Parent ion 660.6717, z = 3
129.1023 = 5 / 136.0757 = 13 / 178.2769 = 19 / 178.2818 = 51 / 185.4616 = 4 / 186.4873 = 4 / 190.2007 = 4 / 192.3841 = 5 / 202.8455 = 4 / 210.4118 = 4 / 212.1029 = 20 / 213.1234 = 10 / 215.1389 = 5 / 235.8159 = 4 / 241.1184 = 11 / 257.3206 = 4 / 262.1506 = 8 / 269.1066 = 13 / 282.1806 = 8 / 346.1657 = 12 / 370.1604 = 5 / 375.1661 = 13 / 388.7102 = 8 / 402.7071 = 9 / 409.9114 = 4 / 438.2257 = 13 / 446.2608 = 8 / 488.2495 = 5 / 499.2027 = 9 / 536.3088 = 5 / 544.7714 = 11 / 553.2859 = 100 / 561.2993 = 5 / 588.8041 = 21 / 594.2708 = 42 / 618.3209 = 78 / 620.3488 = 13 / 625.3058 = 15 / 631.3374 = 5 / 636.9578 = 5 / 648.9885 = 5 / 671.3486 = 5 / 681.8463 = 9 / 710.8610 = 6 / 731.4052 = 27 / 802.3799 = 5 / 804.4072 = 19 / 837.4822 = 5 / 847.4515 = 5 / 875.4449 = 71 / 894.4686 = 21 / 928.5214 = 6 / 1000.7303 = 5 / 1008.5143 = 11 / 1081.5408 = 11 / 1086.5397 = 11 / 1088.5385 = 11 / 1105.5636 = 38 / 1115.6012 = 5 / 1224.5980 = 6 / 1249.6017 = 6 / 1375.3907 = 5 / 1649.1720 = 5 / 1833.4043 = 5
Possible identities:
#1 HMPVEPIAPNYIGEVASR (almost certain, 99%)
Elemental formula: C88H138N24O26S | Theoretical neutral mass: 1978.9935 Da | Precursor mass error: -0.1 ppm | Explained intensity: 70% | Bonds covered: 11 of 17 | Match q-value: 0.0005 | Protein's organism: Bacillus subtilis | Precursor neutral mass: 1978.993 Da | Order not fixed by the main ion series: H1-M2, P3-E5, E14-A16, S17-R18
Peak labels:
129.1023 = 5 n/a / 136.0757 = 13 imm(Y) / 178.2769 = 19 n/a / 178.2818 = 51 n/a / 185.4616 = 4 n/a / 186.4873 = 4 n/a / 190.2007 = 4 n/a / 192.3841 = 5 n/a / 202.8455 = 4 n/a / 210.4118 = 4 n/a / 212.1029 = 20 internal PN / 213.1234 = 10 n/a / 215.1389 = 5 n/a / 235.8159 = 4 n/a / 241.1184 = 11 n/a / 257.3206 = 4 n/a / 262.1506 = 8 y2 / 269.1066 = 13 b2 / 282.1806 = 8 internal PIA / 346.1657 = 12 b6++ / 370.1604 = 5 n/a / 375.1661 = 13 internal PNY / 388.7102 = 8 n/a / 402.7071 = 9 b7++ / 409.9114 = 4 n/a / 438.2257 = 13 b8++ / 446.2608 = 8 n/a / 488.2495 = 5 internal PNYI / 499.2027 = 9 n/a / 536.3088 = 5 internal PVEPI / 544.7714 = 11 y10-NH3++ / 553.2859 = 100 y10++ / 561.2993 = 5 y5 / 588.8041 = 21 y11++ / 594.2708 = 42 b5 / 618.3209 = 78 y6 / 620.3488 = 13 n/a / 625.3058 = 15 b11++ / 631.3374 = 5 n/a / 636.9578 = 5 n/a / 648.9885 = 5 n/a / 671.3486 = 5 n/a / 681.8463 = 9 b12++ / 710.8610 = 6 n/a / 731.4052 = 27 y7 / 802.3799 = 5 n/a / 804.4072 = 19 b7 / 837.4822 = 5 n/a / 847.4515 = 5 y16-H2O++ / 875.4449 = 71 b8 / 894.4686 = 21 y8 / 928.5214 = 6 n/a / 1000.7303 = 5 n/a / 1008.5143 = 11 y9 / 1081.5408 = 11 n/a / 1086.5397 = 11 b10 / 1088.5385 = 11 y10-NH3 / 1105.5636 = 38 y10 / 1115.6012 = 5 n/a / 1224.5980 = 6 n/a / 1249.6017 = 6 b11 / 1375.3907 = 5 n/a / 1649.1720 = 5 n/a / 1833.4043 = 5 n/a

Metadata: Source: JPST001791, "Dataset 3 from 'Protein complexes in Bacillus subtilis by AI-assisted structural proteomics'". The analysed material came from Bacillus subtilis subsp. subtilis str. 168. Sample details: strain: 168; material: cells, soluble proteome; treatment: in-cell crosslinking with DSSO; extract: crosslinked peptides enriched by cation exchange and size exclusion chromatography. Proteins were digested with trypsin. The mass spectrometer was Orbitrap Fusion Lumos.